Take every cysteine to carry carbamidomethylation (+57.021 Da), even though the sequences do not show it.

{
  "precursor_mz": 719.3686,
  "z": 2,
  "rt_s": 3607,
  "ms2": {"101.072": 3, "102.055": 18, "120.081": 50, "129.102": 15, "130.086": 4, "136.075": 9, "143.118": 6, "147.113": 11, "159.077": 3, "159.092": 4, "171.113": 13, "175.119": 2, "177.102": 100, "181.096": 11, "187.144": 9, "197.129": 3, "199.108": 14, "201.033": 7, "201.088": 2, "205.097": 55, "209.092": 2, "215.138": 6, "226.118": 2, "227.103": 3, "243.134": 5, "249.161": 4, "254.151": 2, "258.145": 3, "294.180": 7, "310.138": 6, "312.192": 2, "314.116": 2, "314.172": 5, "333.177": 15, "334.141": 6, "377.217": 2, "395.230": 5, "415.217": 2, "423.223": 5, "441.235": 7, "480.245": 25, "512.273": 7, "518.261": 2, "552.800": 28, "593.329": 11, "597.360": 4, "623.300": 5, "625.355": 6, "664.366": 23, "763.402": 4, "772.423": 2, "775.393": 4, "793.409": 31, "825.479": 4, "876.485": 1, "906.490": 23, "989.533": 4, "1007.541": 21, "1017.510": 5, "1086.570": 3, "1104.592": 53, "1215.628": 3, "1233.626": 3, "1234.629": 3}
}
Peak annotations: 102.055 immonium E; 120.081 immonium F; 171.113 PT-CO internal; 177.102 a2; 181.096 PT-H2O internal; 187.144 TL-CO internal; 197.129 TL-H2O internal; 199.108 PT internal; 201.088 EA internal; 205.097 b2; 209.092 EP-H2O internal; 215.138 TL internal; 227.103 EP internal; 243.134 LE internal; 258.145 y2-H2O; 294.180 PTL-H2O internal; 312.192 PTL internal; 314.172 LEA internal; 333.177 y3; 334.141 b3; 415.217 TLEA internal; 441.235 EPTL internal; 480.245 y4; 512.273 PTLEA internal; 552.800 y10(2+); 593.329 y5; 625.355 PTLEAL internal; 664.366 y6; 775.393 y7-H2O; 793.409 y7; 906.490 y8; 989.533 y9-H2O; 1007.541 y9; 1104.592 y10; 1215.628 y11-H2O; 1233.626 y11; 1234.629 y11+i
Candidate: GFEPTLEALFGKQ[Deamidated] (prob. 0.99)
Share of listed intensity explained: 83%; Neutral mass: 1436.723 Da

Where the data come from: The sample comes from Homo sapiens. Recorded for this sample: material: extracellular vesicles from monocyte-derived macrophages. MS2 fragmentation method: HCD.